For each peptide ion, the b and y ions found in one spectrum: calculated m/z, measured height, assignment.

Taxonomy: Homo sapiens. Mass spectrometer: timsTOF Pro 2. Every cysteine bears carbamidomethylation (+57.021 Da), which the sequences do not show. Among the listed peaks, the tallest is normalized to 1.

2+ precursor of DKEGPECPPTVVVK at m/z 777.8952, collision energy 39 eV
244.1292:0.11 (b2)
345.2496:0.45 (y3)
373.1718:0.43 (b3)
430.1932:0.49 (b4)
656.2886:0.59 (b6)
739.4713:0.68 (y7)
816.3193:0.54 (b7)
899.5019:0.40 (y8)
913.3720:0.51 (b8)
1028.5446:0.43 (y9)
1111.4724:0.14 (b10)
1125.5973:0.41 (y10)
1182.6188:1.00 (y11)
1210.5409:0.37 (b11)
1309.6093:0.24 (b12)

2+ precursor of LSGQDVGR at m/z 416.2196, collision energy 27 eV
331.2088:0.93 (y3)
446.2358:0.98 (y4)
574.2944:1.00 (y5)
631.3158:0.53 (y6)
718.3478:0.91 (y7)

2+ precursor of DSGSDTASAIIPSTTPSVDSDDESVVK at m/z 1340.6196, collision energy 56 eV
561.3243:0.83 (y5)
634.2314:0.25 (b7)
878.4102:1.00 (y8)
905.3847:0.38 (b10)
1303.6012:0.44 (b14)
1404.6489:0.44 (b15)

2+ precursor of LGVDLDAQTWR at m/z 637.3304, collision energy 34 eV
361.1983:0.39 (y2)
385.2082:0.51 (b4)
462.2459:0.31 (y3)
498.2922:0.29 (b5)
590.3045:0.21 (y4)
613.3192:0.20 (b6)
661.3416:0.64 (y5)
776.3686:1.00 (y6)
889.4526:0.60 (y7)
1004.4796:0.52 (y8)
1103.5480:0.25 (y9)
1160.5695:0.31 (y10)

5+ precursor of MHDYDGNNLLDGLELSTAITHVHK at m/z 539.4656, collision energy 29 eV
384.1336:0.59 (b3)
403.2376:1.00 (y7²⁺)
453.7614:0.66 (y8²⁺)
547.1970:0.40 (b4)
618.3408:0.85 (y11²⁺)
621.3467:0.59 (y5)
662.2239:0.53 (b5)
734.4308:0.41 (y6)
805.4679:0.72 (y7)
833.2883:0.31 (b7)
906.5156:0.45 (y8)

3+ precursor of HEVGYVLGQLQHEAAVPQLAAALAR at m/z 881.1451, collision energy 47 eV
267.1088:0.43 (b2)
366.1772:0.59 (b3)
430.2773:0.46 (y4)
501.3144:0.34 (y5)
572.3515:0.49 (y6)
576.3484:0.36 (y12²⁺)
586.2620:0.48 (b5)
685.3304:0.28 (b6)
685.4355:0.60 (y7)
745.8730:0.53 (b13²⁺)
781.3915:0.70 (b14²⁺)
798.4145:0.33 (b7)
816.9101:0.49 (b15²⁺)
855.4359:0.53 (b8)
866.4443:0.40 (b16²⁺)
910.5469:1.00 (y9)
979.0526:0.57 (y19²⁺)
983.4945:0.24 (b9)
1009.6153:0.30 (y10)
1028.5868:0.58 (y20²⁺)
1080.6525:0.22 (y11)
1151.6896:0.38 (y12)
1188.1633:0.42 (y23²⁺)
1224.6372:0.19 (b11)
1280.7321:0.11 (y13)
1417.7910:0.62 (y14)

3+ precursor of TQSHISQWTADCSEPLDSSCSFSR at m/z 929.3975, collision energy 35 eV
262.1510:0.80 (y2)
496.2514:0.67 (y4)
567.2885:0.36 (b5)
578.2586:1.00 (y10²⁺)
656.2820:0.55 (y5)
816.3414:0.80 (b14²⁺)
830.3461:0.35 (y7)
864.8677:0.74 (b15²⁺)
945.3730:0.75 (y8)
968.4584:0.68 (b8)
1069.5061:0.41 (b9)
1140.5432:0.46 (b10)
1145.9706:0.48 (b20²⁺)
1155.5099:0.41 (y10)

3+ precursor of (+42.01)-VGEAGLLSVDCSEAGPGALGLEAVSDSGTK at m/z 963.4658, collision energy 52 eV
305.1819:0.49 (y3)
392.2140:0.67 (y4)
507.2409:0.53 (y5)
569.2930:0.53 (b6)
594.2729:0.83 (y6)
693.3414:0.31 (y7)
701.3646:1.00 (y15²⁺)
729.8754:0.43 (y16²⁺)
764.3785:0.63 (y8)
765.3939:0.42 (y17²⁺)
893.4211:0.19 (y9)
983.5044:0.26 (b10)
1006.5051:0.56 (y10)
1063.5266:0.92 (y11)
1143.5350:0.21 (b11)
1176.6107:0.62 (y12)
1230.5671:0.26 (b12)
1247.6478:0.21 (y13)
1359.6096:0.12 (b13)
1401.7220:0.33 (y15)
1458.7434:0.36 (y16)
1529.7806:0.11 (y17)

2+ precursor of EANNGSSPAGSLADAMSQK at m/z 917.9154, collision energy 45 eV
315.1299:0.57 (b3)
362.2034:0.81 (y3)
429.1729:0.65 (b4)
486.1943:0.29 (b5)
493.2439:1.00 (y4)
564.2810:0.64 (y5)
573.2263:0.43 (b6)
660.2584:0.36 (b7)
679.3079:0.27 (y6)
750.3451:0.53 (y7)
828.3482:0.21 (b9)
972.4017:0.25 (b11)
1007.4826:0.23 (y10)
1175.5725:0.28 (y12)
1262.6045:0.23 (y13)
1406.6581:0.34 (y15)
1473.6274:0.17 (b16)